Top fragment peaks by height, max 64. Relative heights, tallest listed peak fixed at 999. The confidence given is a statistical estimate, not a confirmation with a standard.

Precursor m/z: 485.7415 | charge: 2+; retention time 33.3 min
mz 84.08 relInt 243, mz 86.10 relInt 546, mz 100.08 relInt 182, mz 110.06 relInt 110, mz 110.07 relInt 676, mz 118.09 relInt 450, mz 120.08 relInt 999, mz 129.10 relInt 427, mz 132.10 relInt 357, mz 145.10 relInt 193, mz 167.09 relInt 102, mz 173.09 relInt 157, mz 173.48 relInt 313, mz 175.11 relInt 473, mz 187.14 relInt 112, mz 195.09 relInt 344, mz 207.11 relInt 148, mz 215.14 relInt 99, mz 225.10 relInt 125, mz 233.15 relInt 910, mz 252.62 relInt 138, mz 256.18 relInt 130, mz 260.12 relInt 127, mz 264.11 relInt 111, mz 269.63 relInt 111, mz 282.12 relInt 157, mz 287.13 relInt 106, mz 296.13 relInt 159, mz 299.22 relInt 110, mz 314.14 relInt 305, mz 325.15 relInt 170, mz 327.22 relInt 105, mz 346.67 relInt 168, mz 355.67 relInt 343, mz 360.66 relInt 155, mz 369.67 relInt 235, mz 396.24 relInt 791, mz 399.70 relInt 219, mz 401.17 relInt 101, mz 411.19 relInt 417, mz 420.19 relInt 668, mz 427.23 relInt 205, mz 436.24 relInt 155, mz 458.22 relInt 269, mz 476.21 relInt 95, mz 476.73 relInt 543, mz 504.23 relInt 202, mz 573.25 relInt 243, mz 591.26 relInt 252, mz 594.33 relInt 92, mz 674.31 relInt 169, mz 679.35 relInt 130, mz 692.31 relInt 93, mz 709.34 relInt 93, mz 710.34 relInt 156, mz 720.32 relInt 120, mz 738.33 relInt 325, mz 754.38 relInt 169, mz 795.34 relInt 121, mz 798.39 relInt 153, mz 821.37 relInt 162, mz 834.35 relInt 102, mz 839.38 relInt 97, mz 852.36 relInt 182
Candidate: ATHGHSFTL, probability 99%
Mods: none; Formula: C43H63N13O13; Mass error: +1.7 ppm; Share of listed intensity explained: 57%; Bonds covered: 5 of 8; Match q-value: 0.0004; From protein: Ankyrin repeat domain-containing protein 42 (ANKRD42, Q8N9B4); Species: Homo sapiens
Annotated peaks:
86.10 imm L/I
110.07 imm H
120.08 imm F
132.10 y1
145.10 a2
167.09 internal-HG-CO
173.09 b2
195.09 internal-HG
215.14 y2-H2O
225.10 internal-HS
233.15 y2
252.62 b5++
264.11 internal-GHS-H2O
282.12 internal-GHS
287.13 b6-H2O++
296.13 b6++
360.66 b7-H2O++
369.67 b7++
399.70 y7++
411.19 b8-H2O++
420.19 b8++
476.73 precursor-H2O++
504.23 b5
573.25 b6-H2O
591.26 b6
710.34 a7
720.32 b7-H2O
738.33 b7
798.39 y7
821.37 b8-H2O
839.38 b8

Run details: organism=Homo sapiens. Conditions of this sample: run type: fraction series; strain: SK-N-MC expressing HLA-A*02:01; material: cells; health: Ewing sarcoma; treatment: interferon gamma; dose: 100 IU/mL; time: 24 h; extract: HLA class I peptides (bb7.2 immunoprecipitation); fraction: 8. These are peptides measured without any protease digest. Acquisition: HCD on Orbitrap Fusion.